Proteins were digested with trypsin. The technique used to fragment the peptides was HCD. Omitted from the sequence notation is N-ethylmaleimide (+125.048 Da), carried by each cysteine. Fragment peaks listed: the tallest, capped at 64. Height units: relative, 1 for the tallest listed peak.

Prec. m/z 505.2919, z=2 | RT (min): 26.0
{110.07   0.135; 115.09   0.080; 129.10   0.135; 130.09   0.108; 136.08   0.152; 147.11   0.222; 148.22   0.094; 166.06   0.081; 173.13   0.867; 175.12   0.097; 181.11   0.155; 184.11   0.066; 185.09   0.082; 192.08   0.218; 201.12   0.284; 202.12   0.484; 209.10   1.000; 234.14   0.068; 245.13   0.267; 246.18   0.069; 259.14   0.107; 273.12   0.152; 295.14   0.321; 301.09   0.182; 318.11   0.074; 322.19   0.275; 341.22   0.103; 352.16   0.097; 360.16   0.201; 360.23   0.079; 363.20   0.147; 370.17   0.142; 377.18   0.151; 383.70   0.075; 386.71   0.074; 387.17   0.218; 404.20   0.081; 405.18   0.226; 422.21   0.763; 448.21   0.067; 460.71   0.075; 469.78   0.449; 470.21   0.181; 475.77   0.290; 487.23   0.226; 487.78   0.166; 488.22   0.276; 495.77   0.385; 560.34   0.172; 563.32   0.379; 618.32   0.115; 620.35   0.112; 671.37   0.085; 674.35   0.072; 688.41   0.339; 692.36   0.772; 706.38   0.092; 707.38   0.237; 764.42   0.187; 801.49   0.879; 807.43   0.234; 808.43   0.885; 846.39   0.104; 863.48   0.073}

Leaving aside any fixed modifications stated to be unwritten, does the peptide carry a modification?
No modification to report.

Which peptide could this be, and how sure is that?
{"AHLQSLNVK": 0.99}

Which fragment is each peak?
* 110.07 = H immonium
* 129.10 = y1-H2O
* 130.09 = y1-NH3
* 147.11 = y1
* 181.11 = a2
* 209.10 = b2
* 246.18 = y2
* 322.19 = b3
* 360.23 = y3
* 469.78 = y8 2+
* 560.34 = y5
* 671.37 = y6-NH3
* 688.41 = y6
* 764.42 = b7
* 801.49 = y7
* 863.48 = b8

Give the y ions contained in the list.
y1, y2, y3, y5, y6, y7 and y8.

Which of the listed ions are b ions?
b2, b3, b7 and b8.

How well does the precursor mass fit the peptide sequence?
With a calculated m/z of 505.2931, the error comes to -2.4 ppm.

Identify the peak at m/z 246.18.
That peak, m/z 246.18, is y2: the last 2 residues (VK), charge 1+.